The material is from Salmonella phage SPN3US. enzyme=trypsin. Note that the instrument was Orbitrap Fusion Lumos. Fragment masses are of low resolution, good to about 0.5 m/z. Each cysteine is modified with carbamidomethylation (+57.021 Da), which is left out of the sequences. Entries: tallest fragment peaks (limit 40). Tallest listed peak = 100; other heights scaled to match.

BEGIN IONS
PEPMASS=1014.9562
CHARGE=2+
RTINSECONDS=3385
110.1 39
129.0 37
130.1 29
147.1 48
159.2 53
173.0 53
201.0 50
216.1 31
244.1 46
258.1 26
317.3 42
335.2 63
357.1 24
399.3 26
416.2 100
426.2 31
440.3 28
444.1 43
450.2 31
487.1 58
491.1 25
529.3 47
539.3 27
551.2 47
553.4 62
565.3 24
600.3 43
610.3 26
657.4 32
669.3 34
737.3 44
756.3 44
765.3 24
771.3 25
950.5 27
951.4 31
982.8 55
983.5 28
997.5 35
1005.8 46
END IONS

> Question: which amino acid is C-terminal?
Residue: lysine (K).

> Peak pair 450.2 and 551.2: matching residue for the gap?
The observed gap, 101.0, agrees with the residue mass of threonine (T), 101.0.

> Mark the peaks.
- y1 +K, 147.1
- y3 +GM, 335.2
- y4 +D, 450.2
- y5 +T, 551.2
- b2 +TV, 201.0
- b3 +G, 258.1
- b4 +W, 444.1
- b7 +IAH, 765.3
- b8 +W, 951.4
- y1-H2O, 129.0
- b4-H2O, 426.2
- b5-H2O, 539.3
- b6-H2O, 610.3
- a2, 173.0
- a4, 416.2
- a5, 529.3
- a6, 600.3
- parent-H2O^2, 1005.8
- Imm-H, 110.1
- Imm-W, 159.2

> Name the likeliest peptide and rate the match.
* TVGWIAHWNEM(+15.99)HTDGMK, probability 0.90
* TVGWIAHWNEM(+15.99)HSEGMK, probability 0.10

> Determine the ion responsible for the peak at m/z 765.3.
It is b7 at m/z 765.3: the first 7 residues (TVGWIAH), charge 1+.